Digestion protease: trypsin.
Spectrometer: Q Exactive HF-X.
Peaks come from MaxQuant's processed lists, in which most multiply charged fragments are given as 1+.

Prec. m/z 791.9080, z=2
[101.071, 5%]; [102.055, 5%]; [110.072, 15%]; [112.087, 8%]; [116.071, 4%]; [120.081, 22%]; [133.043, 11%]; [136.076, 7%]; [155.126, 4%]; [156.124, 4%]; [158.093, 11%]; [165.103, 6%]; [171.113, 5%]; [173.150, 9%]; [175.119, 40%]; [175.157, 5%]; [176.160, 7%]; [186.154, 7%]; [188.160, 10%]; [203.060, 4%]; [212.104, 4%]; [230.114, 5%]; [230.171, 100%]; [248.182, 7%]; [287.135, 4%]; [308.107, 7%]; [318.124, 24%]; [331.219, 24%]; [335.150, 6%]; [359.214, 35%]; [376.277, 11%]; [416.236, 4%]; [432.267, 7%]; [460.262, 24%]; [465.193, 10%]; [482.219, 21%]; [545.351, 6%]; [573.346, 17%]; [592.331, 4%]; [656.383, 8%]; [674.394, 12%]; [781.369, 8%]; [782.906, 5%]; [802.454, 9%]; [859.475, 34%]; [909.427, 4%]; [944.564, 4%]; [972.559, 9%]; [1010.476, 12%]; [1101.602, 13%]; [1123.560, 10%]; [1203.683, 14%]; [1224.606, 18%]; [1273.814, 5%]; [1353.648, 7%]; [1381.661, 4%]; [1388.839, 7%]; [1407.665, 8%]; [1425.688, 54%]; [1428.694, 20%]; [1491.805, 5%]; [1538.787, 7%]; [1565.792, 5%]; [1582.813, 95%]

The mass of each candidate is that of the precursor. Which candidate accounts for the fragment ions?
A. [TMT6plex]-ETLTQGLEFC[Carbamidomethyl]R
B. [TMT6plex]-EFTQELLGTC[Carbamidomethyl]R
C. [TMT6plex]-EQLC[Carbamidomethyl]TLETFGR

Answer: A

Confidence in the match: almost certain
What each peak is: 230.171 [intact tag] | 1582.813 [parent] | 175.119 [y1] | 359.214 [b1] | 859.475 [b6] | 318.124 [y2-NH3] | 460.262 [b2] | 331.219 [a1] | 120.081 [immonium F] | 482.219 [y3] | 1224.606 [y10] | 573.346 [b3] | 1101.602 [b8] | 674.394 [b4] | 1010.476 [y8] | 133.043 [immonium C(cam)] | 158.093 [y1-NH3] | 465.193 [y3-NH3] | 1123.560 [y9] | 972.559 [b7] | 802.454 [b5] | 656.383 [b4-H2O] | 781.369 [y6] | 112.087 [immonium R-NH3] | 432.267 [a2] | 308.107 [internal FC[Carbamidomethyl]] | 545.351 [a3] | 335.150 [y2] | 102.055 [immonium E] | 101.071 [immonium Q] | 230.114 [internal TQ] | 782.906 [parent-H2O 2+] | 171.113 [internal GL] | 909.427 [y7] | 944.564 [a7] | 287.135 [internal TQG] | 212.104 [internal TQ-H2O]